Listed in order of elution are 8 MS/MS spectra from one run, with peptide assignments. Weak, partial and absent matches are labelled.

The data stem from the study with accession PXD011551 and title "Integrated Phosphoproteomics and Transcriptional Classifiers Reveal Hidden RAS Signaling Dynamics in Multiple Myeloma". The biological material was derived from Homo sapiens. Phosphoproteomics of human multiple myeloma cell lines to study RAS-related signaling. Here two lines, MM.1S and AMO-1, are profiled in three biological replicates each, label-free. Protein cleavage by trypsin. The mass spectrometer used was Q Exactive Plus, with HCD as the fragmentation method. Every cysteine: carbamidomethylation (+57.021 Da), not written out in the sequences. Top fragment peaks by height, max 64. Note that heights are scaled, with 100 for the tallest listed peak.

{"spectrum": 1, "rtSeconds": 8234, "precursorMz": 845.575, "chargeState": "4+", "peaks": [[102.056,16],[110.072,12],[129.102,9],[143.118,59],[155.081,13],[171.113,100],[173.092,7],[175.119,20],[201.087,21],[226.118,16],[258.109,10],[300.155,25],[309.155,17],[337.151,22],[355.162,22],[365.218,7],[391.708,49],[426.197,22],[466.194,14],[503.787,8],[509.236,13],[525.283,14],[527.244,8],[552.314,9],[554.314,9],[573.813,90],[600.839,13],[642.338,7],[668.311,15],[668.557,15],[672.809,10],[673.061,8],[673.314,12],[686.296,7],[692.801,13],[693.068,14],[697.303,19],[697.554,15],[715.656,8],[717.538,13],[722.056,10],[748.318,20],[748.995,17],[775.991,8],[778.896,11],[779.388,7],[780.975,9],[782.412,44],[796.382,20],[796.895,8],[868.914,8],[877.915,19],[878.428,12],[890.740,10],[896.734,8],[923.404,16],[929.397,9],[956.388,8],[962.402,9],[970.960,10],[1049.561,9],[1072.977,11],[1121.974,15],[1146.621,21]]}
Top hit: VAEPGAEAT[+79.9663]S[+79.9663]S[+79.9663]TGEES[+79.9663]GSEHPPAVPMHNKR
Est. probability: 0.25
Could also be: VAEPGAEATS[+79.9663]S[+79.9663]T[+79.9663]GEES[+79.9663]GSEHPPAVPMHNKR [0.25]; VAEPGAEAT[+79.9663]S[+79.9663]ST[+79.9663]GEES[+79.9663]GSEHPPAVPMHNKR [0.15]; VAEPGAEAT[+79.9663]SS[+79.9663]T[+79.9663]GEES[+79.9663]GSEHPPAVPMHNKR [0.10]; other [0.25]
Too few site-determining ions to place the modification firmly.
Precursor neutral mass: 3378.271 Da
Fragment matches under the best match: E immonium = 102.056; H immonium = 110.072; a2 = 143.118; int PG = 155.081; b2 = 171.113; int AE-CO = 173.092; y1 = 175.119; int AE = 201.087; int PGA = 226.118; int GAE = 258.109; b3 = 300.155; int AEPG = 355.162; int PPAV = 365.218; y6²⁺ = 391.708; int PGAEA = 426.197; y9²⁺ = 525.283; y4 = 554.314; y10²⁺ = 573.813; y11²⁺ = 642.338; y14²⁺ = 778.896; y6 = 782.412; y16-H3PO4²⁺ = 877.915; y18-H3PO4²⁺ = 970.960; y9 = 1049.561; y10 = 1146.621

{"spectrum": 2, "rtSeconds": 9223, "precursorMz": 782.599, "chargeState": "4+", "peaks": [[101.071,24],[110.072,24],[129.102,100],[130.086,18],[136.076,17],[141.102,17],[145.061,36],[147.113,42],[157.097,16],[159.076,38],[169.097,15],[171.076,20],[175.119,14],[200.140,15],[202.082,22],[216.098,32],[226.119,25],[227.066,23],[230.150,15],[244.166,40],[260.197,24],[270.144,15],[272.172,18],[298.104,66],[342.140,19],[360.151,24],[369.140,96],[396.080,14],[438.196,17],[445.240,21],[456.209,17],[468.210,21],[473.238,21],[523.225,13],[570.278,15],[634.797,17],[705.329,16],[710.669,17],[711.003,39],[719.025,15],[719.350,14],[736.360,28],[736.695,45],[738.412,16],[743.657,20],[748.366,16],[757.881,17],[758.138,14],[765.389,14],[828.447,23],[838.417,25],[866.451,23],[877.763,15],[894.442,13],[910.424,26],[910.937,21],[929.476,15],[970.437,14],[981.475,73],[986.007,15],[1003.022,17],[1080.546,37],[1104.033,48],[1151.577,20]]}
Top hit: TGSNISGAS[+79.9663]SDIS[+79.9663]LDEQYKHQLEETKK at M+2
Est. probability: 0.40
Could also be: TGSNISGASS[+79.9663]DIS[+79.9663]LDEQYKHQLEETKK at M+2 [0.30]; TGSNIS[+79.9663]GASSDIS[+79.9663]LDEQYKHQLEETKK at M+2 [0.10]; other [0.20]
Too few site-determining ions to place the modification firmly.
Precursor neutral mass: 3126.367 Da (M+2 peak)
Fragment matches under the best match: Q immonium = 101.071; H immonium = 110.072; y1-H2O = 129.102; y1-NH3 = 130.086; Y immonium = 136.076; y1 = 147.113; b2 = 159.076; b4-H2O = 342.140; b4 = 360.151; a5 = 445.240; b5-NH3 = 456.209; b5 = 473.238; y13²⁺ = 838.417; y15-H3PO4²⁺ = 929.476; y16-H3PO4²⁺ = 986.007

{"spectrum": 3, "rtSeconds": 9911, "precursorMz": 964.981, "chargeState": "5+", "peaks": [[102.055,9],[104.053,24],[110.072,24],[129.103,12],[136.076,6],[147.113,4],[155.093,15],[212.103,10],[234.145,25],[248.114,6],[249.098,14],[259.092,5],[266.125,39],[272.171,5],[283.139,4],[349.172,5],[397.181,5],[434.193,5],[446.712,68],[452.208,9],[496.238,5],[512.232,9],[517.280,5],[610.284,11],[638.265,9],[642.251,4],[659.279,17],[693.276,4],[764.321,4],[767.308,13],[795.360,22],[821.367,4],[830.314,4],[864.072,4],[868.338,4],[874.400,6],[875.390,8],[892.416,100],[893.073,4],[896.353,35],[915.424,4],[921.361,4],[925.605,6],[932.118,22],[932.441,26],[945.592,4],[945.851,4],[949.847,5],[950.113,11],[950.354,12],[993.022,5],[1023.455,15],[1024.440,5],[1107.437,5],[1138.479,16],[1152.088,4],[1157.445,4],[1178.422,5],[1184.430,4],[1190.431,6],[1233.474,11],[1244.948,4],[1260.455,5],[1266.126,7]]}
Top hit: HQWGEEEPNS[+79.9663]QMEKDHNSEDEDEDKYADDIDMPGQNFDSK at M+2
Est. probability: 0.45
Could also be: HQWGEEEPNSQMEKDHNS[+79.9663]EDEDEDKYADDIDMPGQNFDSK at M+2 [0.25]; HQWGEEEPNSQMEKDHNSEDEDEDKY[+79.9663]ADDIDMPGQNFDSK at M+2 [0.05]; HQWGEEEPNSQMEKDHN[+0.9840]S[+79.9663]EDEDEDKYADDIDMPGQNFDSK at M+1 [0.05]; other [0.20]
Precursor neutral mass: 4819.869 Da (M+2 peak)
Fragment matches under the best match: E immonium = 102.055; M immonium = 104.053; H immonium = 110.072; y1-H2O = 129.103; Y immonium = 136.076; y1 = 147.113; int PN = 212.103; y2 = 234.145; b2-H2O = 248.114; b2-NH3 = 249.098; int EE = 259.092; b2 = 266.125; int PGQ = 283.139; y3 = 349.172; int PGQN = 397.181; b3-H2O = 434.193; y8²⁺ = 446.712; b3 = 452.208; y4 = 496.238; y9²⁺ = 512.232; y5 = 610.284; b5 = 638.265; int PGQNFD = 659.279; b6 = 767.308; y7 = 795.360; y8-H2O = 874.400; y8-NH3 = 875.390; y8 = 892.416; b7 = 896.353; y9 = 1023.455; b9 = 1107.437; y10 = 1138.479; b19-NH3²⁺ = 1178.422; b31³⁺ = 1266.126

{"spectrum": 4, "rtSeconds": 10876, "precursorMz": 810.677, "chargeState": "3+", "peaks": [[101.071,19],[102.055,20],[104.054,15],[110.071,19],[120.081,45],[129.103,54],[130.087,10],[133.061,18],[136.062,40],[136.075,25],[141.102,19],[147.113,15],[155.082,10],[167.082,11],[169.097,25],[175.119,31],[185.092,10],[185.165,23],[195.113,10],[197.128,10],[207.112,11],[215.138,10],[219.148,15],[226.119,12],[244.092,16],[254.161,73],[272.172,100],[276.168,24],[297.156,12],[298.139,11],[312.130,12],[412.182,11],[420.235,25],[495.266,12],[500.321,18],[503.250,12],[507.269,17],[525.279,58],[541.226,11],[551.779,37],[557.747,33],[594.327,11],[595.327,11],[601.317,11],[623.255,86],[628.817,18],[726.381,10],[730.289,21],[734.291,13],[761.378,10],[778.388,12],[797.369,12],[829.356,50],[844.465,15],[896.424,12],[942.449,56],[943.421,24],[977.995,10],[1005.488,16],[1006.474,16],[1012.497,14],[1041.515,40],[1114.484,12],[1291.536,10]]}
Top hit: RPPS[+79.9663]PDVIVLS[+79.9663]DNEQPSS[+79.9663]PR
Est. probability: 0.90
Could also be: RPPS[+79.9663]PDVIVLS[+79.9663]DNEQPS[+79.9663]SPR [0.05]
Too few site-determining ions to place the modification firmly.
Bond coverage: 8 of 19; Precursor neutral mass: 2429.009 Da; Residues the ladder does not order: R1-P2, P3-D6, L10-Q15, P16-S18
Fragment matches under the best match: Q immonium = 101.071; E immonium = 102.055; int PS-H2O = 167.082; y1 = 175.119; int PS = 185.092; int PP = 195.113; int QP = 226.119; int NE = 244.092; b2 = 254.161; y2 = 272.172; y5²⁺ = 312.130; b4-H3PO4 = 420.235; y5-H3PO4 = 525.279; y5 = 623.255; b6 = 730.289; y6-NH3 = 734.291; b7 = 829.356; b8-H3PO4 = 844.465; y8-H3PO4 = 896.424; b8 = 942.449; b9 = 1041.515; y11-H3PO4 = 1291.536

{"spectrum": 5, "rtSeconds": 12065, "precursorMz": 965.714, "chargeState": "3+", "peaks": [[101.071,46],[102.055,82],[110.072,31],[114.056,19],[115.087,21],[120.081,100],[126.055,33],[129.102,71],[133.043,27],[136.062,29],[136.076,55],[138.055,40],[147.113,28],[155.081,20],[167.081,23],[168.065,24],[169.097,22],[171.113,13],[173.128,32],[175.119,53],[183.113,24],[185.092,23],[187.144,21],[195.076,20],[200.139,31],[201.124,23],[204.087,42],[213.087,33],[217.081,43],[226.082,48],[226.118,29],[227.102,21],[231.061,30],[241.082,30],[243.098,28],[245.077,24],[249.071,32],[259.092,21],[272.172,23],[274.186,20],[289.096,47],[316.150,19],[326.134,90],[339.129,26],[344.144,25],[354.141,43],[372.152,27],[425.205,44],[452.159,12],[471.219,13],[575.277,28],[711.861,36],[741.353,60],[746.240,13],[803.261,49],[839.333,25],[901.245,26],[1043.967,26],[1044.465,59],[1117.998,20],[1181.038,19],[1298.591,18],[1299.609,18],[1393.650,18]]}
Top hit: ENQVVELHYDAICQYMGPS[+79.9663]DTDDD at M+1
Est. probability: 0.50
Could also be: ENQVVELHYDAICQYMGPSDT[+79.9663]DDD at M+1 [0.35]
Too few site-determining ions to place the modification firmly.
Precursor neutral mass: 2894.120 Da (M+1 peak)
Fragment matches under the best match: Q immonium = 101.071; a1 = 102.055; H immonium = 110.072; C(cam) immonium = 133.043; Y immonium = 136.076; b2-H2O = 226.082; y2-H2O = 231.061; y2 = 249.071; b3-H2O = 354.141; b3 = 372.152; int CQY = 452.159; b4 = 471.219; y7-H3PO4 = 746.240; y8-H3PO4 = 803.261; y8 = 901.245; b11 = 1298.591

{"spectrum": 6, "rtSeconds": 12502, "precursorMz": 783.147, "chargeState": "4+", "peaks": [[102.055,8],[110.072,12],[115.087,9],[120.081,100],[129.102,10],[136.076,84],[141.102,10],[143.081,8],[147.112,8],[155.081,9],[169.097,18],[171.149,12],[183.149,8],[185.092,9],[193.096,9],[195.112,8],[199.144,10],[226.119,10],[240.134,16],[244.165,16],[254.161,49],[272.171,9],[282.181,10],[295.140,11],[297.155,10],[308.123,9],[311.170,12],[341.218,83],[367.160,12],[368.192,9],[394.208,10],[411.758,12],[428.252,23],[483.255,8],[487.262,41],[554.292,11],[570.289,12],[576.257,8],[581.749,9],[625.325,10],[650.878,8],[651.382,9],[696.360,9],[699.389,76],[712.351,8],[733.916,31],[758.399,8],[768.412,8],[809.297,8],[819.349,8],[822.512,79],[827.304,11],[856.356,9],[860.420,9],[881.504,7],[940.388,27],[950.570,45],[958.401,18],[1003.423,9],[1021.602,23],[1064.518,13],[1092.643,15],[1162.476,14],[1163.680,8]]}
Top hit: RPSYS[+79.9663]SSLFGYSPAAATAAAAAGAPALLSPPK at M+1
Est. probability: 0.35
Could also be: RPS[+79.9663]YSSSLFGYSPAAATAAAAAGAPALLSPPK at M+1 [0.30]; RPSYSS[+79.9663]SLFGYSPAAATAAAAAGAPALLSPPK at M+1 [0.20]; other [0.15]
Too few site-determining ions to place the modification firmly.
Precursor neutral mass: 3128.559 Da (M+1 peak)
Fragment matches under the best match: int AA-CO = 115.087; F immonium = 120.081; y1-H2O = 129.102; Y immonium = 136.076; int PA-CO = 141.102; int AA = 143.081; y1 = 147.112; int PA = 169.097; int PS = 185.092; int PP = 195.112; int GAP = 226.119; int PAA = 240.134; y2 = 244.165; b2 = 254.161; int PAL = 282.181; int AGAP = 297.155; int GYS = 308.123; int PAAA = 311.170; y3 = 341.218; y8²⁺ = 411.758; y4 = 428.252; int PAAATA = 483.255; b10²⁺ = 581.749; p-H3PO4⁴⁺ = 758.399; y8 = 822.512; b7-H2O = 827.304; b8-H3PO4 = 860.420; b8-H2O = 940.388; y10 = 950.570; b8 = 958.401; y11 = 1021.602; b10-H3PO4 = 1064.518; y12 = 1092.643; y13 = 1163.680

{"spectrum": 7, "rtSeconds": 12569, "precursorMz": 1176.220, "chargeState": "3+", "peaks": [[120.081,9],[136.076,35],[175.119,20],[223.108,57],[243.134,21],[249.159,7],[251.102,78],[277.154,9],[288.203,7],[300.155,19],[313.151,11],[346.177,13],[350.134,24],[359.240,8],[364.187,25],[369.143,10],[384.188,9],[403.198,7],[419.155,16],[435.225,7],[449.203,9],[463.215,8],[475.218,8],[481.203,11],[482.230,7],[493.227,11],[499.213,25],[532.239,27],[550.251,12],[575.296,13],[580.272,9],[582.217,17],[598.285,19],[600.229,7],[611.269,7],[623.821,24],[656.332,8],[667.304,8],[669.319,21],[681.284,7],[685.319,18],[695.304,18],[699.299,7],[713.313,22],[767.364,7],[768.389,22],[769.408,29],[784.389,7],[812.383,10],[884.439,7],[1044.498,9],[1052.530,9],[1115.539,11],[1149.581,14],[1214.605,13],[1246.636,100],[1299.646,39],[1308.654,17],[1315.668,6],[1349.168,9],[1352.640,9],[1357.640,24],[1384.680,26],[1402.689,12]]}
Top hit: SYIEGYVPSQADVAVFEAVSS[+79.9663]PPPADLCHALR at M+1
Est. probability: 0.95
Could also be: SYIEGYVPSQADVAVFEAVS[+79.9663]SPPPADLCHALR at M+1 [0.05]
Too few site-determining ions to place the modification firmly.
Bond coverage: 15 of 31; Precursor neutral mass: 3525.638 Da (M+1 peak); Residues the ladder does not order: S1-Y2, P8-S21, P24-A25, C28-H29
Fragment matches under the best match: F immonium = 120.081; Y immonium = 136.076; y1 = 175.119; a2 = 223.108; int IE = 243.134; int YI-CO = 249.159; b2 = 251.102; int YI = 277.154; y2 = 288.203; int IEG = 300.155; int PSQ = 313.151; b3-H2O = 346.177; int EGY = 350.134; y3 = 359.240; b3 = 364.187; int PSQA = 384.188; int EGYV = 449.203; int YIEG = 463.215; b4-H2O = 475.218; b4 = 493.227; int PSQAD = 499.213; b5-H2O = 532.239; b5 = 550.251; y10²⁺ = 575.296; int PSQADV = 598.285; y11²⁺ = 623.821; y5 = 656.332; a6 = 685.319; b6-H2O = 695.304; b6 = 713.313; y6 = 769.408; a7 = 784.389; b7 = 812.383; y7 = 884.439; y9 = 1052.530; y10 = 1149.581; y11 = 1246.636; y25-H3PO4²⁺ = 1308.654; y12-H3PO4 = 1315.668; y25²⁺ = 1357.640; y13-H3PO4 = 1402.689

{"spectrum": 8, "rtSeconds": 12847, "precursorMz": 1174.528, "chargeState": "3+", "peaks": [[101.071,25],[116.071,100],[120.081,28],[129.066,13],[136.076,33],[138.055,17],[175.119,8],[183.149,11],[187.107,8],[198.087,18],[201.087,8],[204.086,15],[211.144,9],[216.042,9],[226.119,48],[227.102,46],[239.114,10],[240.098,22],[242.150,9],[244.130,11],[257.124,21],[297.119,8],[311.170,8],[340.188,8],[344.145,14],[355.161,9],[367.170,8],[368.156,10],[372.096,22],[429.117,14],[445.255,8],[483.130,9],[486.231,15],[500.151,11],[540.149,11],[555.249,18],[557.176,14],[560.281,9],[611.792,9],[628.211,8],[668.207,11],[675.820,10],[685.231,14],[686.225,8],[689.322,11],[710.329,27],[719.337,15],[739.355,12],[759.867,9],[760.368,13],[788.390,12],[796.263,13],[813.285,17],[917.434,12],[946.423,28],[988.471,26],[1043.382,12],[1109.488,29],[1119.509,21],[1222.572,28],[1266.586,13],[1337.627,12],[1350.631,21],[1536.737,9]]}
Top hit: AEERPTFDYLQS[+79.9663]VLDDFYTATEGQYQQQP at M+2
Est. probability: 0.25
Could also be: AEERPTFDYLQSVLDDFYTAT[+79.9663]EGQYQQQP at M+2 [0.20]; AEERPTFDYLQSVLDDFYT[+79.9663]ATEGQYQQQP at M+2 [0.20]; AEERPTFDYLQSVLDDFY[+79.9663]TATEGQYQQQP at M+2 [0.15]; other [0.20]
Too few site-determining ions to place the modification firmly.
Precursor neutral mass: 3520.562 Da (M+2 peak)
Fragment matches under the best match: Q immonium = 101.071; y1 = 116.071; F immonium = 120.081; Y immonium = 136.076; b2 = 201.087; y2-H2O = 226.119; y2-NH3 = 227.102; int LQ = 242.150; y2 = 244.130; int QQ = 257.124; int LDD = 344.145; y3-NH3 = 355.161; b4 = 486.231; b9²⁺ = 555.249; b10²⁺ = 611.792; b11²⁺ = 675.820; b12-H3PO4²⁺ = 710.329; b13-H3PO4²⁺ = 759.867; b13-H3PO4²⁺ M+1 = 760.368; b8 = 946.423; b9 = 1109.488; b10 = 1222.572; b11 = 1350.631